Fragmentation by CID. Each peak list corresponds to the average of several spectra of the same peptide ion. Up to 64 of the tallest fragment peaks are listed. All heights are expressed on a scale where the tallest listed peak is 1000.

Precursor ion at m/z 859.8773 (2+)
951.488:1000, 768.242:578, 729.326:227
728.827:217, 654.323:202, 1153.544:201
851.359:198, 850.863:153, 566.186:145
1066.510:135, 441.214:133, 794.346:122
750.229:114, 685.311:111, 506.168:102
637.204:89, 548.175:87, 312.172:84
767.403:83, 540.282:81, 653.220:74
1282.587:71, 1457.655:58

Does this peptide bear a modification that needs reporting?
None to report.

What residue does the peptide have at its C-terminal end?
R = arginine.

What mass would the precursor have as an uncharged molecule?
The expression (m/z − 1.00728) × 2 evaluates to 1717.740 Da.

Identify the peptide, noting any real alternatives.
#1 MMSSESDPSLNVEHR (0.99)

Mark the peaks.
y2 (312.172); y3 (441.214); y4 (540.282); b5-H2O (548.175); b5 (566.186); b6 (653.220); y5 (654.323); y12²⁺ (685.311); y13²⁺ (728.827); y13²⁺ isotope (729.326); b7-H2O (750.229); y6 (767.403); b7 (768.242); y14²⁺ (794.346); prec-H2O²⁺ (850.863); prec-NH3²⁺ (851.359); y8 (951.488); y9 (1066.510); y10 (1153.544); y11 (1282.587)

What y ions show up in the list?
y2, y3, y4, y5, y6, y8, y9, y10, y11, y12, y13 and y14.